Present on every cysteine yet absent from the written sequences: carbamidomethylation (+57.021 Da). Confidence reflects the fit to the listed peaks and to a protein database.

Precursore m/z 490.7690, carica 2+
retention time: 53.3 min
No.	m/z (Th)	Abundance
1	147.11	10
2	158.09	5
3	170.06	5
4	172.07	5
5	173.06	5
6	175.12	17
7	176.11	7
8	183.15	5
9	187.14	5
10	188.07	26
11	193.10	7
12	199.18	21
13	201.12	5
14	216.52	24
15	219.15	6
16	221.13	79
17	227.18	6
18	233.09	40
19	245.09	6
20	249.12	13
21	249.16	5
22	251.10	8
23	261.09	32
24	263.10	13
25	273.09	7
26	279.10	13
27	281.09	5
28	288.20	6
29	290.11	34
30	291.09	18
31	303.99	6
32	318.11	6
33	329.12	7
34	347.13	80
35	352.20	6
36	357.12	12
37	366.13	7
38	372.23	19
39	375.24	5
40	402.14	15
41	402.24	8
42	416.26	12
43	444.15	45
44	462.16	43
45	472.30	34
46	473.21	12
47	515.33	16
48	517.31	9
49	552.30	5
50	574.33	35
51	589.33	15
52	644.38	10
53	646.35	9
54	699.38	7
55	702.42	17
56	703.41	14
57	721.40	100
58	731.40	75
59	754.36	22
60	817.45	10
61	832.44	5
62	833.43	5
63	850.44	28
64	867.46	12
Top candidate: LLSDYIEK
Probability: 70%
Could also be: TFSEILNR with an M+1 precursor (10%)
Different peptides fit this precursor.
Peaks accounted for (first sequence):
mz,ion
147.11,y1
552.30,y4
754.36,y6
867.46,y7
227.18,b2
199.18,a2
Likely co-fragmented peptide: MEFGTAGLR (2+, m/z 491.25): y1 175.12, b2 261.09, y2 288.20, y4 416.26, y5 517.31, y6 574.33, y7 721.40, y8 850.44

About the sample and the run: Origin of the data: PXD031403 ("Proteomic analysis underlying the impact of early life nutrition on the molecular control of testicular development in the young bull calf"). This sample is of Bos taurus origin. The sample: material: testes parenchyma. Digestion: trypsin. Fragment spectra were generated by HCD and measured on Q Exactive.